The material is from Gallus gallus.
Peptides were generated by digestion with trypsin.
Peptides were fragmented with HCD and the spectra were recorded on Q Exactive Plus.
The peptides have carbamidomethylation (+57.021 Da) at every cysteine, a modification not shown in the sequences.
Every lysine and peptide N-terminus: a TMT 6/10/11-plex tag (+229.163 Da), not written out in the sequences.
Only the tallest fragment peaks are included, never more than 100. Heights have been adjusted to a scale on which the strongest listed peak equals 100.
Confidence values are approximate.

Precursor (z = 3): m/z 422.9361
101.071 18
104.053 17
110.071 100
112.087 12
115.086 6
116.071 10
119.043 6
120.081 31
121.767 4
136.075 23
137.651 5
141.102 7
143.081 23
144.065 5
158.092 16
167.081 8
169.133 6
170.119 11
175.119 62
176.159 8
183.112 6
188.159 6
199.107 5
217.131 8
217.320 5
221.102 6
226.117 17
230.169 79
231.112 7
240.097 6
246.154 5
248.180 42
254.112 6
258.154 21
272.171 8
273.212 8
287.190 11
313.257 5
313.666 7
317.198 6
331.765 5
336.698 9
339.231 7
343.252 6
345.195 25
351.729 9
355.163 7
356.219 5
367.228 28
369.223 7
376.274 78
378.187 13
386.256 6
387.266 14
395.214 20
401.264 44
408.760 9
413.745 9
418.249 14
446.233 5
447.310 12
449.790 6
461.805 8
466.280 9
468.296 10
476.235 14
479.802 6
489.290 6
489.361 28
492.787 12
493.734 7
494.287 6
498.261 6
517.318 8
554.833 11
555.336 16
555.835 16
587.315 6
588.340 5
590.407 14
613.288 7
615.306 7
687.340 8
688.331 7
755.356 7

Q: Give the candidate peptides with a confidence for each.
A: DKVPPPR, probability 99%

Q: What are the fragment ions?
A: y1 (175.119), y2 (272.171), y3 (369.223), y4 (466.280), y6++ (461.805), b1 (345.195), b2++ (351.729), b3++ (401.264), b4++ (449.790), y1-NH3 (158.092), a1 (317.198), imm R-NH3 (112.087), cleaved tag (230.169)

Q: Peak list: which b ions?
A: b1, b2, b3 and b4.

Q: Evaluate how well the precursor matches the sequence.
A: The theoretical value, m/z 422.9360, yields a relative error of +0.3 ppm.